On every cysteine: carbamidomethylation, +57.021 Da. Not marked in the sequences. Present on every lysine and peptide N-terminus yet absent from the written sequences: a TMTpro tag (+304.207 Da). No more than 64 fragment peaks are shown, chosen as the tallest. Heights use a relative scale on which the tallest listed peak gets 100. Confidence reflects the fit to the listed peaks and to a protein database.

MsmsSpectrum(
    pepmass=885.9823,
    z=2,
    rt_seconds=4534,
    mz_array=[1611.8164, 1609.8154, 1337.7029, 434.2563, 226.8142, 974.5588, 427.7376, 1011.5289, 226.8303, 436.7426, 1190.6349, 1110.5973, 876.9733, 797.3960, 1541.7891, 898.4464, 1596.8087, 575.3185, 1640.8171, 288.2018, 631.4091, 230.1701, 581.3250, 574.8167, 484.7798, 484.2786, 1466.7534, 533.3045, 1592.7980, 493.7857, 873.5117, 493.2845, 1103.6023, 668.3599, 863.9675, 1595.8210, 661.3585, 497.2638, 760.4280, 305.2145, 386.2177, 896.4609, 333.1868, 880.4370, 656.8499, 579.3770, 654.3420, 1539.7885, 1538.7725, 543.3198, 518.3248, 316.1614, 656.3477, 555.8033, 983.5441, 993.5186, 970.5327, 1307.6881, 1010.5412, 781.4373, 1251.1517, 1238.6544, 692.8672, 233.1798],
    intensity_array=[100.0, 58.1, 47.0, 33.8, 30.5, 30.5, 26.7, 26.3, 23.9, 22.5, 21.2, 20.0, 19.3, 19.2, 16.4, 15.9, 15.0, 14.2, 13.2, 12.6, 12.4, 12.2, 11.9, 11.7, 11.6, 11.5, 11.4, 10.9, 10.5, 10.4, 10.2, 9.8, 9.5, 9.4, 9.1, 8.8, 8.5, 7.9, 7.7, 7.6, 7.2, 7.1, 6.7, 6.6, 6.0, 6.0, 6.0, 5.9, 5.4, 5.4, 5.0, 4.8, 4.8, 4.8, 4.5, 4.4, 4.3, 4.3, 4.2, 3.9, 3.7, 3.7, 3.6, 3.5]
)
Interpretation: EFSETLVQSLGTR - 99%
Theoretical neutral mass: 1769.9484 Da; Bonds covered: 9 of 12; Protein: Cell division inhibitor SULA (sulA, Q6ML18); Organism: Bdellovibrio bacteriovorus; Measured neutral mass: 1769.950 Da
Fragment assignments: 305.2145 [tag ion]; 316.1614 [y3-17]; 333.1868 [y3]; 434.2563 [b1]; 533.3045 [y5]; 581.3250 [b2]; 661.3585 [y6]; 668.3599 [b3]; 760.4280 [y7]; 797.3960 [b4]; 873.5117 [y8]; 876.9733 [parent-18(2+)]; 880.4370 [b5-18]; 898.4464 [b5]; 974.5588 [y9]; 993.5186 [b6-18]; 1011.5289 [b6]; 1103.6023 [y10]; 1110.5973 [b7]; 1190.6349 [y11]; 1238.6544 [b8]; 1307.6881 [b9-18]; 1337.7029 [y12]

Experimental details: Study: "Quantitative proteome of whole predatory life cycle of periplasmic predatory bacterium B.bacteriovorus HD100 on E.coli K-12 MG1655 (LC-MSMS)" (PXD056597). Sample from Bdellovibrio bacteriovorus HD100. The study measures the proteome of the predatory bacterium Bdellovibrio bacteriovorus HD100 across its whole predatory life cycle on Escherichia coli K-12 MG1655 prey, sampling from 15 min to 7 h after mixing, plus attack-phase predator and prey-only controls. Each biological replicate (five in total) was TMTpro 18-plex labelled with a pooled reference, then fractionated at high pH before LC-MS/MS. The digesting enzyme was trypsin. The peptides were measured on Orbitrap Fusion Lumos.